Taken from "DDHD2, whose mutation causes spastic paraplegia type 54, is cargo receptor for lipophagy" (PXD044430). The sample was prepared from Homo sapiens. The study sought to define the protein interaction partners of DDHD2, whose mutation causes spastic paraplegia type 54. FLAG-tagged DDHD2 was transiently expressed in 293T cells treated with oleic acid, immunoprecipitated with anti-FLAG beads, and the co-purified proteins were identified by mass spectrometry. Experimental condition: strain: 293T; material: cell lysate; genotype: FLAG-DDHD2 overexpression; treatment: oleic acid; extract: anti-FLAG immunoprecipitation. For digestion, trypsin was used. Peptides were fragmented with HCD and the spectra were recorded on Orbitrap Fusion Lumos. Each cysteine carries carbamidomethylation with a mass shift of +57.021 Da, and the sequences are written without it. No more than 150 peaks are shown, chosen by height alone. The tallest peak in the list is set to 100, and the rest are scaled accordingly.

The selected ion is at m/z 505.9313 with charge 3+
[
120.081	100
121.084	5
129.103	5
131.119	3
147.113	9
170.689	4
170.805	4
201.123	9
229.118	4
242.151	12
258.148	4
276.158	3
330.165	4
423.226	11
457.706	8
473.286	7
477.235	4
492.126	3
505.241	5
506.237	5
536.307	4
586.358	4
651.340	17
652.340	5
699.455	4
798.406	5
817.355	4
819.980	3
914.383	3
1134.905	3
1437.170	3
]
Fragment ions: {"120.081": "imm F", "121.084": "imm F M+1", "129.103": "y1-H2O+", "147.113": "y1+", "201.123": "internal LS", "229.118": "internal DI", "242.151": "b2+", "258.148": "y2-H2O+", "276.158": "y2+", "330.165": "internal LSE", "423.226": "y3+", "477.235": "internal LSEF", "536.307": "y4+", "651.340": "y5+", "652.340": "y5+ M+1", "798.406": "y6+"}
What it could be:
#1 LQLSEFFDIFEK - 99%
Mass error: +4.2 ppm | Matched intensity: 76% | Source protein: Triacylglycerol hydrolase DDHD2 (DDHD2, O94830) | Species: Homo sapiens